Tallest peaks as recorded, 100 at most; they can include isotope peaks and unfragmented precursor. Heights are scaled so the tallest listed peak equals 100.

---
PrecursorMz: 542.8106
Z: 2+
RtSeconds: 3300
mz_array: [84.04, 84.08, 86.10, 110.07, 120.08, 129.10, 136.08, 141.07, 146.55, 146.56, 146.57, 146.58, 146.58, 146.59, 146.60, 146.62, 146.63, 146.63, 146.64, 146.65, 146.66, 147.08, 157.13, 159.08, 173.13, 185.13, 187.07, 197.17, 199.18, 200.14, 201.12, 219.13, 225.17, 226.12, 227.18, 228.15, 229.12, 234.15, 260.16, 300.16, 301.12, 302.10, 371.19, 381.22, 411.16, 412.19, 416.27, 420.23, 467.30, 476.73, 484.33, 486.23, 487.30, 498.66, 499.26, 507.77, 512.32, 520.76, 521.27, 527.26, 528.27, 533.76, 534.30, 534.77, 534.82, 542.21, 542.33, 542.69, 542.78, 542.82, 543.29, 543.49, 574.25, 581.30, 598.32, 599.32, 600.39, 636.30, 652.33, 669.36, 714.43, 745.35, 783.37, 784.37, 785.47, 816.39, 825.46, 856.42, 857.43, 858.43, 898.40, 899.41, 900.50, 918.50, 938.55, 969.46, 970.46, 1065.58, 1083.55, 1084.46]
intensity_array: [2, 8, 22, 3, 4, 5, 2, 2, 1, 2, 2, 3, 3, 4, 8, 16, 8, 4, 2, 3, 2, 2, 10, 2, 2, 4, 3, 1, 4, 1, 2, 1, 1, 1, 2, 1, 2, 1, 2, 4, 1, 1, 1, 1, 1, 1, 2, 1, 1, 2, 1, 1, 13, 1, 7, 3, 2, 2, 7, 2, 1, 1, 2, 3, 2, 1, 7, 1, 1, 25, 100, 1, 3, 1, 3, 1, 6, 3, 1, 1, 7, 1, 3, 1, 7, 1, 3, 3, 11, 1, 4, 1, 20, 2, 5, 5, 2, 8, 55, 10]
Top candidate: ALDANIARLQ
Estimated confidence: 99%
Mods: none; Formula: C46H81N15O15; Calculated monoisotopic mass: 1083.6037 Da; Precursor mass error: +2.8 ppm; Explained intensity: 28%; Protein match: Coiled-coil domain-containing protein 14 (CCDC14, Q49A88); Neutral mass: 1083.607 Da; Residues the ladder does not order: A1-L2
Ion assignments: 84.04 imm(Q-NH3) | 86.10 imm(L/I) | 157.13 a2 | 185.13 b2 | 260.16 y2 | 300.16 b3 | 301.12 int DAN | 371.19 b4 | 416.27 y3 | 487.30 y4 | 534.30 p-NH3²⁺ | 542.82 p²⁺ | 581.30 b6-NH3 | 598.32 b6 | 599.32 b6 iso1 | 600.39 y5 | 652.33 b7-NH3 | 669.36 b7 | 714.43 y6 | 785.47 y7 | 825.46 b8 | 900.50 y8 | 938.55 b9

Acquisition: The origin of the sample is Homo sapiens. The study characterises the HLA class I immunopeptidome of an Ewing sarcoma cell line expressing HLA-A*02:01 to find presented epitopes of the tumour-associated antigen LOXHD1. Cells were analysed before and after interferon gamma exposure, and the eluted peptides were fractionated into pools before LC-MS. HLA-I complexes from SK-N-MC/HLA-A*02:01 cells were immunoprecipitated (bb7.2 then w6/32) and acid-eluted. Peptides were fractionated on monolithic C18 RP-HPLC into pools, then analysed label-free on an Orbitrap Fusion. Conditions of this sample: run type: fraction series; strain: SK-N-MC expressing HLA-A*02:01; material: cells; health: Ewing sarcoma; treatment: untreated; extract: HLA class I peptides (bb7.2 immunoprecipitation); fraction: 8. No enzymatic digestion preceded the measurement of these peptides. The spectra were recorded on Orbitrap Fusion.